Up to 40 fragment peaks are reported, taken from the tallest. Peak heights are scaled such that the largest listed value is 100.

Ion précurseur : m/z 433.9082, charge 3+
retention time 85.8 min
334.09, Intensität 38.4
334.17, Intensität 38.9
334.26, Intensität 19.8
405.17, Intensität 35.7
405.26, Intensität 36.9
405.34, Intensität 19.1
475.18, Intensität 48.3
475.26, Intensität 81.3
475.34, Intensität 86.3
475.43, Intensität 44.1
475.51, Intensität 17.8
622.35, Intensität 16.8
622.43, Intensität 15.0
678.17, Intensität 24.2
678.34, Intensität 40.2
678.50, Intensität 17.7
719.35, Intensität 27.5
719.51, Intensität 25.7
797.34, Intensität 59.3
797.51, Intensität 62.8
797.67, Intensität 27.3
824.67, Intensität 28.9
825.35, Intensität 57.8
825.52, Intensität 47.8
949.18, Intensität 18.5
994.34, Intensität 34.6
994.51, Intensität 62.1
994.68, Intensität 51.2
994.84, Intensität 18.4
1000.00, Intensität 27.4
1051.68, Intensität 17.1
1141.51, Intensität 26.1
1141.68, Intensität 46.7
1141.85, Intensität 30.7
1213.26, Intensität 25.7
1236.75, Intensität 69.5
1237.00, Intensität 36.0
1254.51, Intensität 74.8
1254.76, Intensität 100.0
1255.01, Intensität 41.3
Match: [+57.0215]-TFKFPFSAIGK
Confidence: moderate, 75%
Next best: TFK[+57.0215]FPFSAIGK (very low, 5%)
The peaks do not settle the modification site.
Neutral mass: 1298.703 Da
Assignments (top candidate): [(475.34, "y5"), (622.35, "y6"), (678.34, "b5"), (719.35, "y7"), (825.35, "b6"), (994.51, "y9"), (1141.68, "y10")]

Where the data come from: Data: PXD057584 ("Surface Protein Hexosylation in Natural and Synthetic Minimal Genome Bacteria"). Organisms in this study: Mycoplasmoides genitalium G37 and Mycoplasma mycoides subsp. capri str. GM12. Sample details: strain: JCVI-Syn3A; material: membrane-enriched cell fraction; genotype: synthetic minimal genome; medium: SP4 medium with 3 mg/mL maltose; time: stationary phase; extract: trypsin/Lys-C digest, C18 cleanup. Digestion enzyme: trypsin. Acquisition instrument: LTQ Orbitrap Velos Pro. Fragment tolerance: 0.5 m/z.